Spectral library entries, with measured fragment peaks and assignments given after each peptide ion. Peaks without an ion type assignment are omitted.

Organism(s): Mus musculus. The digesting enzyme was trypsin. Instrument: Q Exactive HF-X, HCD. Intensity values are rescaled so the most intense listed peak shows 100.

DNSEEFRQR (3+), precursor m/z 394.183
84.045 9 imm(E-H2O)
88.040 33 a1
112.087 8 imm(R-NH3)
120.081 27 imm(F)
175.119 22 y1
189.087 8 int SE-CO
202.082 9 a2
212.067 7 b2-H2O
213.051 10 b2-NH3
217.082 6 int SE
230.077 13 b2
303.177 6 y2
303.677 45 y4++
359.193 12 y5-H2O++
368.198 55 y5++
423.714 35 y6-H2O++
432.718 26 y6++
442.252 8 y3-NH3
467.228 6 y7-H2O++
476.235 100 y7++
524.744 46 y8-NH3++
533.256 12 y8++
589.319 9 y4-NH3
718.357 7 y5-NH3
Estimated confidence: 0.99

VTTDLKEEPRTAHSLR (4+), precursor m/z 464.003
173.128 55 a2
175.121 17 y1
201.123 22 b2
469.270 100 y8++
479.604 23 y12+++
517.945 14 y13+++
533.794 14 y9++
551.628 35 y14+++
585.312 68 b10++
598.312 73 y10++
662.359 66 y11++
718.903 30 y12++
719.408 36 y12++ isotope
776.416 49 y13++
Estimated confidence: 0.98

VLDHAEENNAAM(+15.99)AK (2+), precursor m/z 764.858
110.072 37 imm(H)
129.103 100 y1-H2O
218.150 30 y2
437.250 22 a4
465.243 17 b4
536.279 27 b5
547.255 18 b10++
569.266 19 y11-CH4SO++
601.268 35 y11++
658.782 18 y12++
732.860 76 precursor-CH4SO++
755.843 15 precursor-H2O++
864.391 19 y8
993.428 17 y9
1000.478 17 y10-CH4SO
1064.472 25 y10
Estimated confidence: 0.99

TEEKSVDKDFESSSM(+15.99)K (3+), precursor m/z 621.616
129.102 100 y1-H2O
130.086 12 y1-NH3
147.113 20 y1
203.103 33 a2
231.098 37 b2
491.246 12 y5-CH4SO
516.746 9 b9++
555.244 22 y5
600.284 26 precursor-CH4SO+++
656.319 19 b6-H2O
684.281 9 y6
688.308 11 y12++
752.353 7 y13++
767.355 12 y7-CH4SO
784.878 9 y14-CH4SO++
785.376 15 y14-CH4SO++ isotope
789.354 9 b7
816.866 13 y14++
831.350 8 y7
882.381 16 y8-CH4SO
946.382 12 y8
Estimated confidence: 0.99

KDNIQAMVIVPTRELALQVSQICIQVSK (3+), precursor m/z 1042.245
226.118 32 b2-H2O
228.133 23 int NI
234.145 74 y2
244.129 22 b2
333.213 36 y3
443.264 42 y4-H2O
454.230 26 b4-NH3
461.273 57 y4
471.257 37 b4
582.285 28 b5-NH3
599.311 23 b5
670.353 40 b6
677.365 37 y6
784.371 27 b7-NH3
801.383 29 b7
900.463 58 b8
1005.547 47 y9
1007.059 77 y18++
1011.065 62 b18++
1013.541 47 b9
1036.582 73 precursor-NH3+++
1056.591 48 y19++
1060.600 40 b19++
1061.101 58 b19++ isotope
1104.611 46 y10
1112.624 55 b10
1113.155 63 y20++
1162.692 60 y21++
1168.139 36 b21++
1228.197 62 y22++
1263.715 100 y23++
1276.171 29 b23++
1327.740 66 y24++
1441.280 24 y26++
Estimated confidence: 0.99